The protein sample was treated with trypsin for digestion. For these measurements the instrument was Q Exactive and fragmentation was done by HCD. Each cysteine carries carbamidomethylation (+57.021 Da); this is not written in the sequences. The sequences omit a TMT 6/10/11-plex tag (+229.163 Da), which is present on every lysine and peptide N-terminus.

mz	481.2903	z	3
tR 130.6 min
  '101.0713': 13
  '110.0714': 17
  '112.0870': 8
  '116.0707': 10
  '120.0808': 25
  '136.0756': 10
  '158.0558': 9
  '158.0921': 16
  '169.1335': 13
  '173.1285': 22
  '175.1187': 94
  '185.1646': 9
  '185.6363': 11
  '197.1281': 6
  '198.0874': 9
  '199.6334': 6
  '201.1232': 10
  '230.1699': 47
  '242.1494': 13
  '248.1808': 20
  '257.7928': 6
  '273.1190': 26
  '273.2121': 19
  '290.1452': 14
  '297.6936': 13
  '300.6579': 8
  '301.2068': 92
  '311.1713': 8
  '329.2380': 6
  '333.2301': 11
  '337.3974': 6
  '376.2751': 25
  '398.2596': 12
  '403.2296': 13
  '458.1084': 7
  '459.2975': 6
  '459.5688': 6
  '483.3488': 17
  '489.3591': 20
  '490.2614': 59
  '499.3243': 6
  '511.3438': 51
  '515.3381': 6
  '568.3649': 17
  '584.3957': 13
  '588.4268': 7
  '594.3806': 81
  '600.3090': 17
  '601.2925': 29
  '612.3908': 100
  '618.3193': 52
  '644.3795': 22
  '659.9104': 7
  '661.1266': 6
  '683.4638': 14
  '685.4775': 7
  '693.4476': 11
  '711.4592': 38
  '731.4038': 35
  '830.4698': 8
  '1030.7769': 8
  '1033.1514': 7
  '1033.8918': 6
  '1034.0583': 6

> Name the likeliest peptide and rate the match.
APLTVLQSIDR (prob. 99%)

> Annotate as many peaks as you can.
* 175.1187 = y1
* 290.1452 = y2
* 403.2296 = y3
* 490.2614 = y4
* 618.3193 = y5
* 731.4038 = y6
* 830.4698 = y7
* 301.2068 = b1
* 398.2596 = b2
* 511.3438 = b3
* 612.3908 = b4
* 711.4592 = b5
* 158.0921 = y1-17
* 273.1190 = y2-17
* 600.3090 = y5-18
* 601.2925 = y5-17
* 300.6579 = y5-18^2
* 594.3806 = b4-18
* 693.4476 = b5-18
* 273.2121 = a1
* 483.3488 = a3
* 584.3957 = a4
* 683.4638 = a5
* 173.1285 = int(TV-28)
* 201.1232 = int(TV)
* 242.1494 = int(LQ)
* 101.0713 = immonium Q
* 112.0870 = immonium R-17
* 230.1699 = whole tag